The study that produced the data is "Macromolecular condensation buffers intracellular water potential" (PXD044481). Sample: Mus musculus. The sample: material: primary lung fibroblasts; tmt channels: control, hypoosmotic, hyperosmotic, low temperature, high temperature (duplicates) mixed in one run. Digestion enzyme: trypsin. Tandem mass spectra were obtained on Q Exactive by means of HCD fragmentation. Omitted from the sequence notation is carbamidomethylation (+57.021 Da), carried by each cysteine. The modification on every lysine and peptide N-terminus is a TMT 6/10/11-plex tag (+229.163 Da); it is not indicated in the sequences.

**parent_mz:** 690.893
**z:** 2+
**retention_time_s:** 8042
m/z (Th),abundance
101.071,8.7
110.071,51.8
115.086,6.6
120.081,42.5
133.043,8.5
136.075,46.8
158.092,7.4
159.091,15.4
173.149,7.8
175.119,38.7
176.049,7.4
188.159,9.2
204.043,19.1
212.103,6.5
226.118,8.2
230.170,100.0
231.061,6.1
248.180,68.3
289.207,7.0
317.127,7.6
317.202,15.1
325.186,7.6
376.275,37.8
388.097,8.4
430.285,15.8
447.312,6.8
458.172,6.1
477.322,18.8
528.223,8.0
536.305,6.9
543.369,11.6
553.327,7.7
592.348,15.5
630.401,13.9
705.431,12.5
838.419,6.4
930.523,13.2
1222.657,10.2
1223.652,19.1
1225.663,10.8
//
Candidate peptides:
1. SLISWNYLR: very high, 99%
PTMs: only the fixed ones; Formula: C62[13C]4H102N15[15N]O16; Calculated mass: 1379.7764 Da; Share of listed intensity explained: 40%; Bond coverage: 6 of 8; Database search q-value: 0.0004; Taxon: Mus musculus; Neutral mass: 1379.771 Da
Explained peaks: 136.075 -> immonium Y, 158.092 -> y1-NH3, 159.091 -> immonium W, 175.119 -> y1, 230.170 -> tag ion, 289.207 -> a1, 317.202 -> b1, 430.285 -> b2, 543.369 -> b3, 630.401 -> b4, 838.419 -> y6, 930.523 -> b6